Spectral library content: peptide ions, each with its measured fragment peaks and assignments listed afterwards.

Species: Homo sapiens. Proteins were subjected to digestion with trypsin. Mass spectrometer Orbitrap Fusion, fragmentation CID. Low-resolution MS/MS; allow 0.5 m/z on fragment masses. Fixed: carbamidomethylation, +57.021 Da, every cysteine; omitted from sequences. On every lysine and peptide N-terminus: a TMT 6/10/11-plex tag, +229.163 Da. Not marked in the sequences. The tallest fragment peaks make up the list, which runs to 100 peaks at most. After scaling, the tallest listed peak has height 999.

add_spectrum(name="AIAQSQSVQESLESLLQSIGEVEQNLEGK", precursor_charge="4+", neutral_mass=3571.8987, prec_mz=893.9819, peak_list={375.18: 75, 376.23: (161, "y_1"), 414.30: (96, "b_2"), 433.35: (678, "y_2"), 434.36: (102, "y_2 13C"), 459.18: 91, 485.24: (104, "b_3"), 498.84: 80, 522.29: 77, 524.08: (75, "y_7^2"), 544.36: (91, "y_3-18"), 562.40: (960, "y_3"), 563.39: (193, "y_3 13C"), 613.47: (88, "b_4"), 614.30: 72, 636.49: 144, 637.55: 95, 657.60: 188, 666.48: 233, 671.01: 129, 675.46: (150, "y_4"), 676.50: (68, "y_4 13C"), 680.17: 144, 708.41: 72, 713.31: 90, 723.10: (178, "y_11^2"), 727.61: 469, 728.37: 88, 736.67: 169, 757.70: 78, 766.54: 237, 767.27: 117, 770.29: 164, 772.41: 81, 789.46: (142, "y_5"), 795.40: 70, 800.93: 209, 828.51: (179, "b_6"), 830.59: (342, "y_13^2"), 831.48: 97, 835.61: 241, 843.64: 89, 844.76: (131, "b_14^2"), 877.84: 83, 878.66: 224, 882.30: 259, 900.84: 78, 901.54: 124, 917.57: (69, "y_6"), 925.63: 70, 934.34: 104, 935.26: 74, 943.61: (90, "y_15^2"), 948.75: 87, 955.89: 82, 957.74: (743, "b_16^2"), 958.52: 155, 961.49: 105, 967.36: 86, 970.51: 77, 977.84: 140, 978.50: 104, 986.74: 70, 987.56: 152, 998.88: 199, 1004.74: 379, 1014.58: (244, "b_8"), 1015.55: (74, "b_8 13C"), 1021.64: (124, "b_17^2"), 1033.98: 74, 1036.21: 95, 1042.22: 92, 1046.69: (121, "y_7"), 1047.82: 505, 1051.83: (192, "y_17^2"), 1056.37: 236, 1065.21: (396, "b_18^2"), 1066.18: 120, 1066.90: 130, 1071.33: 88, 1098.57: 77, 1099.54: 69, 1108.73: 89, 1112.81: (999, "b_19-18^2"), 1113.63: 181, 1121.84: (100, "b_19^2"), 1142.58: (146, "b_9"), 1143.46: (69, "b_9 13C"), 1145.11: 72, 1150.40: (343, "b_20^2"), 1151.35: 138, 1214.51: 112, 1215.40: 180, 1236.03: 83, 1255.96: 68, 1264.09: 85, 1264.88: 310, 1271.50: 150, 1272.78: 310, 1280.68: 148})
Conf.: 0.99

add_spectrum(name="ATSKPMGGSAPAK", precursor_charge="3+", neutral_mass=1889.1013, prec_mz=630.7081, peak_list={188.15: 32, 230.13: 209, 247.11: 24, 272.91: 72, 301.12: (55, "b_1"), 340.08: 24, 358.39: 32, 374.21: (25, "a_2"), 376.25: (126, "y_1"), 387.16: 25, 401.02: 36, 402.19: (83, "b_2"), 408.96: 43, 410.05: 127, 423.90: (517, "b_4^2"), 458.38: 33, 506.39: 35, 523.63: 57, 524.34: 27, 537.86: (175, "b_6^2"), 538.88: 39, 543.36: 32, 544.37: (592, "y_3"), 545.29: (180, "y_3 13C"), 555.69: 27, 560.96: 35, 566.37: (101, "b_7^2"), 578.18: 26, 580.59: 42, 586.87: 34, 588.77: 25, 592.13: 49, 594.24: 30, 595.01: (102, "b_8^2"), 604.36: 94, 607.31: 35, 608.21: 41, 609.48: 272, 610.49: 27, 612.57: 108, 613.34: 75, 613.99: 35, 615.27: (190, "y_4"), 616.29: 157, 618.89: 118, 621.32: 124, 622.30: 34, 623.75: 27, 624.78: (364, "parent-18^3"), 637.62: 25, 638.51: (164, "b_9^2"), 651.10: 24, 658.60: 35, 659.83: 129, 660.49: 73, 664.84: 33, 674.06: (587, "b_10^2"), 681.98: 37, 687.76: 22, 689.49: 33, 691.42: 32, 701.46: (68, "y_10^2"), 702.44: (85, "y_5"), 718.01: 46, 722.06: 24, 744.24: 37, 745.16: (129, "y_11^2"), 749.01: 31, 758.02: (121, "b_12^2"), 759.43: (59, "y_6"), 766.80: 26, 767.75: 22, 769.41: 28, 772.50: 24, 786.32: 28, 795.34: (103, "y_12^2"), 796.00: 100, 803.64: 34, 816.46: (108, "y_7"), 817.41: (51, "y_7 13C"), 818.55: 36, 822.97: 49, 831.12: 294, 831.91: 44, 846.34: 81, 847.28: 24, 858.14: 84, 859.12: 75, 860.27: 33, 866.80: 999, 867.75: 977, 868.65: 323, 869.91: 24, 939.45: 55, 947.52: (52, "y_8"), 1044.58: (256, "y_9"), 1045.55: (126, "y_9 13C"), 1046.49: 27, 1190.65: 26, 1346.78: (47, "b_10")})
Conf.: 0.99